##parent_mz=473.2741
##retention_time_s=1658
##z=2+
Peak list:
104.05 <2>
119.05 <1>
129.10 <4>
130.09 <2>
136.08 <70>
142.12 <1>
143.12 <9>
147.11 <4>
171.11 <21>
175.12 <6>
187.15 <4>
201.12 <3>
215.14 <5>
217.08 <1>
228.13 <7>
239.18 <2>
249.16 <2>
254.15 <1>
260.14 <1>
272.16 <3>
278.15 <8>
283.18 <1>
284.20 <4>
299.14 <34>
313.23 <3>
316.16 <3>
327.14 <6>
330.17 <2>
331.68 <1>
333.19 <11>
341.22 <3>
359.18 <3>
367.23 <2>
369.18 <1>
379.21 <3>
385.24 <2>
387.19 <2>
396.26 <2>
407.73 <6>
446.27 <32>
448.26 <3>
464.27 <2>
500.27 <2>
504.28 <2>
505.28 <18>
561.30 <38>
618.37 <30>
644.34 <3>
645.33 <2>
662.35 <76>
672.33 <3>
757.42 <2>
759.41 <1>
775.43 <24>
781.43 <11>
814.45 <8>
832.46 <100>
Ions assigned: 832.46 y8, 662.35 y6, 561.30 y5, 446.27 y4, 775.43 y7, 171.11 b2, 333.19 y3, 143.12 a2, 814.45 y8-H2O, 175.12 y1, 407.73 y8-H2O^2+, 215.14 LT internal, 187.15 LT-CO internal, 284.20 b3, 379.21 y7-H2O^2+, 272.16 GLT internal, 316.16 y3-NH3, 644.34 y6-H2O, 201.12 IS internal, 464.27 prec-H2O^2+, 500.27 b5, 757.42 y7-H2O, 385.24 b4, 367.23 b4-H2O, 387.19 GLTD internal, 330.17 LTD internal, 254.15 GLT-H2O internal, 331.68 y6^2+, 217.08 TD internal
ID: IGLTDISAR
Certainty: very strong, 99%
Other possibilities: -
Modified residues: none
Elemental formula: C40H72N12O14
Calculated monoisotopic mass: 944.5291 Da
Precursor error: +4.8 ppm
Protein: Uncharacterized conserved protein, DUF169 family (SAMN02745219_02339, A0A1M6IIP1)
Order taken from the database: S7-A8

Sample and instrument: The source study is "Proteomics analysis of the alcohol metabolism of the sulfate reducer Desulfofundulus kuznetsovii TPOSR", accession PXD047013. Source organism: Desulfofundulus sp. TPOSR. The sample: strain: TPOSR (DSM 110707); genome: GCF_011393055.1; material: cells; treatment: lactate (20 mM) as electron donor; time: mid-exponential phase. Enzyme used for proteolysis: trypsin. Fragmentation was carried out by HCD, with Orbitrap Exploris 480 as the instrument.